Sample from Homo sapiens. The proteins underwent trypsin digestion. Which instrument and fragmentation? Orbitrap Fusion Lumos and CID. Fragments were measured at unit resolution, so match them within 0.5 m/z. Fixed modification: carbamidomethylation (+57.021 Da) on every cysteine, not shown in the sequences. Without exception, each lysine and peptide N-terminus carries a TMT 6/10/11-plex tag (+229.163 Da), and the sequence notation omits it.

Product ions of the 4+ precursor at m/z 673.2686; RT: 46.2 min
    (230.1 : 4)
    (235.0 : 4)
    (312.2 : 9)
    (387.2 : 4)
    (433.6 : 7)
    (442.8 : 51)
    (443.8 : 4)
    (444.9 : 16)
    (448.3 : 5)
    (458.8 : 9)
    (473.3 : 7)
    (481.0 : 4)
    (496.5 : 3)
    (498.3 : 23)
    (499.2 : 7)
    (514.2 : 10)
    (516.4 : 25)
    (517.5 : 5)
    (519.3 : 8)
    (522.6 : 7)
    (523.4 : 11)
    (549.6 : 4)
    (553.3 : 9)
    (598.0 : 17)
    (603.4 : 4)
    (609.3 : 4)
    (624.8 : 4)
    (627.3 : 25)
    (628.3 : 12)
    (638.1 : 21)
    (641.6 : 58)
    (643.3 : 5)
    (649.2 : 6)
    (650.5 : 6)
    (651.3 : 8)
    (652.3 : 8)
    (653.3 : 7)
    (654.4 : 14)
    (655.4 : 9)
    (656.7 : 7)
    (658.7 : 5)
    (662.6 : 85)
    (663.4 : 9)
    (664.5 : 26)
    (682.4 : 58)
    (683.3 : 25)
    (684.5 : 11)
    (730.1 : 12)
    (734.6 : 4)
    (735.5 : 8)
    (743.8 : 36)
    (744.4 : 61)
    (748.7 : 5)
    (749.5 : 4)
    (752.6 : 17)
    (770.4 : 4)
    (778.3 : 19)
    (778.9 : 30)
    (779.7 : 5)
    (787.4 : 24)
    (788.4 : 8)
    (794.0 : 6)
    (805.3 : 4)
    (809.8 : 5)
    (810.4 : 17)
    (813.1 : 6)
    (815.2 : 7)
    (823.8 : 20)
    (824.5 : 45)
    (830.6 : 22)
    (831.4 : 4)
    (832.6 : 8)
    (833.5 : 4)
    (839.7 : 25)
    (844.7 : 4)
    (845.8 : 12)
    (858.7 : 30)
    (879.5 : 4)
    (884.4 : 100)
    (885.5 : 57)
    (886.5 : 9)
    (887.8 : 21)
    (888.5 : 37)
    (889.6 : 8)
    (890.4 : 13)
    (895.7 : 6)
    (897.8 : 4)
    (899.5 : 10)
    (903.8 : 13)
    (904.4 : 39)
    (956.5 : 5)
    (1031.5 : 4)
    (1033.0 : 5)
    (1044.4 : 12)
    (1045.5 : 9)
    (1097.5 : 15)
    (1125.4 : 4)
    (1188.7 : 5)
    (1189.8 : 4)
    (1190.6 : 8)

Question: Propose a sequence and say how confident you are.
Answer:
- YCEPHDYEYCCPCEWHR	0.99

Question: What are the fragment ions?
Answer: 312.2 -> y_2 | 442.8 -> y_6++ | 458.8 -> b_5++ | 498.3 -> y_3 | 499.2 -> y_3 iso1 | 516.4 -> b_6++ | 553.3 -> b_2 | 598.0 -> b_7++ | 609.3 -> y_4-H2O | 627.3 -> y_4 | 628.3 -> y_4 iso1 | 638.1 -> y_13+++ | 654.4 -> a_3 | 662.6 -> b_8++ | 682.4 -> b_3 | 683.3 -> b_3 iso1 | 743.8 -> b_9++ | 748.7 -> y_10++ | 787.4 -> y_5 | 788.4 -> y_5 iso1 | 823.8 -> b_10++ | 830.6 -> y_11++ | 884.4 -> y_6 | 885.5 -> y_6 iso1 | 887.8 -> y_12++ | 903.8 -> b_11++ | 956.5 -> y_13++ | 1031.5 -> b_6 | 1044.4 -> y_7 | 1045.5 -> y_7 iso1

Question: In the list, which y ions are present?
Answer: y2, y3, y4, y5, y6, y7, y10, y11, y12 and y13.